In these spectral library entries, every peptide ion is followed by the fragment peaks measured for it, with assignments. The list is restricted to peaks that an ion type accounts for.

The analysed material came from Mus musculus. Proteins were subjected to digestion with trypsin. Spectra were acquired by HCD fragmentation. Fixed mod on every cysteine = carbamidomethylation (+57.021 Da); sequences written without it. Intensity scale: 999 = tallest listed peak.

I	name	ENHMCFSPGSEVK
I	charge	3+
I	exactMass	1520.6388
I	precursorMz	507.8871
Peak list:
110.072 | 322 [immonium H] / 120.081 | 910 [immonium F] / 129.102 | 438 [y1-H2O] / 130.087 | 227 [y1-NH3] / 133.043 | 107 [immonium C(cam)]
147.113 | 430 [y1] / 246.181 | 214 [y2] / 308.668 | 377 [y6^2] / 363.141 | 118 [b3-H2O] / 371.156 | 242 [PGSE internal]
381.151 | 114 [b3] / 462.259 | 76 [y4] / 470.224 | 110 [PGSEV internal] / 494.182 | 106 [b4-H2O] / 512.197 | 80 [b4]
519.278 | 259 [y5] / 616.331 | 999 [y6] / 654.211 | 159 [b5-H2O] / 672.218 | 184 [b5] / 703.357 | 113 [y7]
819.286 | 95 [b6]
$$$$
How sure: 0.99